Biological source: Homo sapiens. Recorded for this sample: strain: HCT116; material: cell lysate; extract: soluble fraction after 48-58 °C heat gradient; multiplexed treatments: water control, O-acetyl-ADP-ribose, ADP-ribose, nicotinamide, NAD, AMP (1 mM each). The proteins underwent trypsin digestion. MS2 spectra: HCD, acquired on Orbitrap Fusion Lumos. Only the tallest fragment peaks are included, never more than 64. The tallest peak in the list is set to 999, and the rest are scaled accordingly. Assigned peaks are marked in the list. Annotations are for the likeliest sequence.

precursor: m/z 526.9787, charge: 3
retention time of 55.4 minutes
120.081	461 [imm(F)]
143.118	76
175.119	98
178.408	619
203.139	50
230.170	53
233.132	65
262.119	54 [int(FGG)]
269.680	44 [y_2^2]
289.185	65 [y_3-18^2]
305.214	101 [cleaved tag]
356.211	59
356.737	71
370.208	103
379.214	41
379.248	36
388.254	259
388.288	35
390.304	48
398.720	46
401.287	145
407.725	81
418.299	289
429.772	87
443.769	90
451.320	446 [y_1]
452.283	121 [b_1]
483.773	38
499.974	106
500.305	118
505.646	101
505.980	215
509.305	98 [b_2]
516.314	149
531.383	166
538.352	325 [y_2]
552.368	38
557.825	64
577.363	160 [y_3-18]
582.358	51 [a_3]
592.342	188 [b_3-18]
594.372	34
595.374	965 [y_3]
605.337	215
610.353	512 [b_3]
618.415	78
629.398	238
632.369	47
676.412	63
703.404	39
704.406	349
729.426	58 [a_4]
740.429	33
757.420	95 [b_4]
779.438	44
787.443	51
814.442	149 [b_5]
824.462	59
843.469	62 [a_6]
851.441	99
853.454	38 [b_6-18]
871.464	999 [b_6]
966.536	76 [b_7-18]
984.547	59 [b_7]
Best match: [TMTpro]-FGTFGGLGSK[TMTpro]
Match probability: 0.99
Modified residues: a TMTpro tag on the N-terminus and a TMTpro tag on K10 | Molecular formula: C61[13C]14H117N13[15N]4O19 | Calculated mass: 1577.9063 Da | Precursor error: +5.1 ppm | Bonds covered: 9 of 9 | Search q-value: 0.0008 | Source protein: Neuroblast differentiation-associated protein AHNAK (AHNAK, Q09666) | Taxon: Homo sapiens | Order not shown by the fragments: none